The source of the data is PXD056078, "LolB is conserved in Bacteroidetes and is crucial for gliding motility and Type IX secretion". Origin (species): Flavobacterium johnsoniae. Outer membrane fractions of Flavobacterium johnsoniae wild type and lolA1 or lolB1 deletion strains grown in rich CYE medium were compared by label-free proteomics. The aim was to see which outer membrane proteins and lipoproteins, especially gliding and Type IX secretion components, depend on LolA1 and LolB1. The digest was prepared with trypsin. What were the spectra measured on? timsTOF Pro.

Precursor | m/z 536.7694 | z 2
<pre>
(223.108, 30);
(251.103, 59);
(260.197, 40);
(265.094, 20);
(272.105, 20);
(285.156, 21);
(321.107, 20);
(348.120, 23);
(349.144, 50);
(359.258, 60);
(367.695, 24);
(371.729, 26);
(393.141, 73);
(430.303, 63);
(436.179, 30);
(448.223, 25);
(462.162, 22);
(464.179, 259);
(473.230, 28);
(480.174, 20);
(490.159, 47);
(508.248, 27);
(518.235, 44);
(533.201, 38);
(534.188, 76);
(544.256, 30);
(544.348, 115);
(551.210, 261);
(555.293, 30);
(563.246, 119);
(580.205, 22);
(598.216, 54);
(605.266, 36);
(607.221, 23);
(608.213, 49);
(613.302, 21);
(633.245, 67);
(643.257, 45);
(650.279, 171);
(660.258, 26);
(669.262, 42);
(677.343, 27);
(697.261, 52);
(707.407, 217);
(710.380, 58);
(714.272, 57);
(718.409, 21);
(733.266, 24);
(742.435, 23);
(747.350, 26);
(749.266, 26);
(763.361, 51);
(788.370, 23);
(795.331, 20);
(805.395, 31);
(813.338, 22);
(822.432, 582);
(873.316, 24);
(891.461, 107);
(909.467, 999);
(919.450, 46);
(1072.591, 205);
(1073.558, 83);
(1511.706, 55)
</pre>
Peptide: YSDYNAVIK
Est. probability: 0.99
Modified residues: none | Chemical formula: C49H73N11O16 | Theoretical neutral mass: 1071.5237 Da | Mass error: +0.5 ppm | Bond coverage: 7 of 8 | Protein's organism: Flavobacterium johnsoniae | Neutral mass: 1071.524 Da | Cleavage: one end was not made by the enzyme
What each peak is: [(223.108, "a2"), (251.103, "b2"), (260.197, "y2"), (285.156, "internal NAV"), (348.120, "b3-H2O"), (393.141, "internal DYN"), (430.303, "y4"), (464.179, "internal DYNA"), (480.174, "internal SDYN"), (544.348, "y5"), (707.407, "y6"), (714.272, "b6"), (795.331, "b7-H2O"), (813.338, "b7"), (822.432, "y7"), (891.461, "y8-H2O"), (909.467, "y8")]